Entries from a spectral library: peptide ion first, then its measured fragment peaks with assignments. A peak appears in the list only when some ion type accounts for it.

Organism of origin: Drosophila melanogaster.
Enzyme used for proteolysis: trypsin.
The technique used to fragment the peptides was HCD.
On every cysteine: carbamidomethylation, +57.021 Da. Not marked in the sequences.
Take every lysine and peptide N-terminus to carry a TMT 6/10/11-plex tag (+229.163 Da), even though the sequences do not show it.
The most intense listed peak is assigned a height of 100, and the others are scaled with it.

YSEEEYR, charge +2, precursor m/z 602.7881
102.0555  19 imm. E
112.0874  13 imm. R-17
136.0759  85 imm. Y
158.0926  36 y1-17
175.1191  68 y1
230.1704  100 whole tag
321.1557  22 y2-17
338.1822  54 y2
346.1248  8 int. SEE
365.2388  7 a1
393.2339  14 b1
452.2703  7 a2
467.2244  12 y3
480.2662  17 b2
581.3147  14 a3
596.2679  7 y4
609.3085  37 b3
710.3552  19 a4
738.3515  25 b4
839.3997  10 a5
867.3959  11 b5
Chance of being right: 0.99

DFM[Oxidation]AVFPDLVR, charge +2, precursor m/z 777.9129
112.0872  5 imm. R-17
120.0811  48 imm. F
158.0928  10 y1-17
175.1193  71 y1
230.1704  52 whole tag
257.1612  8 y2-17
274.1874  5 y2
317.2030  11 a1
326.1717  18 int. PDL
345.1978  52 b1
360.1550  7 int. FPD
387.2722  71 y3
425.2401  8 int. PDLV
464.2719  78 a2
492.2673  18 b2
575.3047  22 b3-64
582.3250  12 y5-17
599.3529  15 y5
639.3027  8 b3
646.3419  40 b4-64
710.3400  15 b4
729.3934  8 y6-17
745.4086  45 b5-64
745.9158  100 precursor-64^2+
809.4094  11 b5
845.4892  11 y7
892.4785  32 b6-64
916.5272  21 y8
999.5642  16 y9-64
1104.5587  23 b8-64
1146.6323  37 y10-64
Chance of being right: 0.99

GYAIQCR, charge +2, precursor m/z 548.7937
101.0714  13 imm. Q
112.0873  8 imm. R-17
133.0431  10 imm. C(cam)
136.0759  34 imm. Y
158.0925  34 y1-17
175.1191  41 y1
207.1129  4 int. YA-28
230.1703  31 whole tag
235.1077  9 int. YA
242.1499  8 int. IQ
259.1967  6 a1
287.1915  12 b1
289.0961  6 int. QC
313.1875  5 int. AIQ
318.1230  27 y2-17
335.1494  10 y2
422.2610  19 a2
446.1812  9 y3-17
450.2552  49 b2
463.2078  6 y3
476.2506  7 int. YAIQ
493.2991  22 a3
521.2942  100 b3
576.2921  8 y4
606.3835  10 a4
634.3784  23 b4
647.3300  8 y5
Chance of being right: 0.99

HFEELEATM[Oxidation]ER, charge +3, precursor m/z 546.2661
110.0715  25 imm. H
112.0872  21 imm. R-17
120.0811  69 imm. F
158.0927  52 y1-17
175.1193  100 y1
230.1705  91 whole tag
322.1750  13 b3^2+
367.2300  50 b1
386.6958  9 b4^2+
488.2471  9 y4-64
514.3018  13 b2
559.2848  21 y5-64
623.2843  9 y5
643.3421  19 b3
688.3271  22 y6-64
772.3841  19 b4
Chance of being right: 0.99

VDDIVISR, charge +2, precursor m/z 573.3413
112.0872  11 imm. R-17
158.0927  17 y1-17
175.1193  60 y1
185.1651  5 int. IV-28
201.1237  9 int. IS
213.1600  7 int. IV
229.1188  6 int. DI
230.1705  54 whole tag
245.1248  20 y2-17
262.1513  11 y2
301.2443  12 a1
329.2392  11 b1
344.1458  10 int. DDI
358.2092  9 y3-17
375.2357  6 y3
443.2139  8 int. DDIV
444.2663  17 b2
474.3044  7 y4
559.2935  100 b3
564.3361  10 precursor-18^2+
587.3887  51 y5
644.3834  4 a4
672.3777  64 b4
702.4156  29 y6
743.4513  10 a5
771.4465  52 b5
817.4431  16 y7
884.5303  6 b6
Chance of being right: 0.99